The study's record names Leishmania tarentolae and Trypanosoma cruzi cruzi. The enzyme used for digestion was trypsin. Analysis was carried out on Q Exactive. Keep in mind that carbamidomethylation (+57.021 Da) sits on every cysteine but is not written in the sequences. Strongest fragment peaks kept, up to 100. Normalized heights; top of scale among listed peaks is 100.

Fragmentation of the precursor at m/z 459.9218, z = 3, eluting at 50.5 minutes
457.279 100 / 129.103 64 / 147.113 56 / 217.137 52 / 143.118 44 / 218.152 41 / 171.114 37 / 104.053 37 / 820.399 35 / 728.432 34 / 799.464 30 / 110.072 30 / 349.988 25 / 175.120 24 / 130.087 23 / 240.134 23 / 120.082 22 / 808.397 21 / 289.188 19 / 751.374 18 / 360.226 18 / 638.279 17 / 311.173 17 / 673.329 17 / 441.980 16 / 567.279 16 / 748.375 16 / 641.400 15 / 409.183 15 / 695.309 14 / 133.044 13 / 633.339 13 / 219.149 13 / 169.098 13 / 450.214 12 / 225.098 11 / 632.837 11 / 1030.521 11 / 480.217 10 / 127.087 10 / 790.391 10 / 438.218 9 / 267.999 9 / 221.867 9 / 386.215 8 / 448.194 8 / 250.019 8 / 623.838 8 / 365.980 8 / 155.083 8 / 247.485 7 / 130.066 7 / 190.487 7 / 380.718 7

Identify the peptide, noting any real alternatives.
LGPSSHASALPAAAK [0.99]

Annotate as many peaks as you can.
110.07 → immonium H
127.09 → internal-GP-CO
129.10 → y1-H2O
130.09 → y1-NH3
143.12 → a2
147.11 → y1
155.08 → internal-GP
169.10 → internal-PA
171.11 → b2
218.15 → y2
225.10 → internal-SH
240.13 → internal-PAA
289.19 → y3
311.17 → internal-PAAA
360.23 → y4
409.18 → internal-PSSH
457.28 → y5
623.84 → y14-H2O++
632.84 → y14++
633.34 → y14++ isotope
641.40 → y7
728.43 → y8
790.39 → b9-H2O
799.46 → y9
808.40 → b9

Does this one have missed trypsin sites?
The peptide contains none.

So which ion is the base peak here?
m/z 457.279 is y5: the last 5 residues (PAAAK), charge 1+.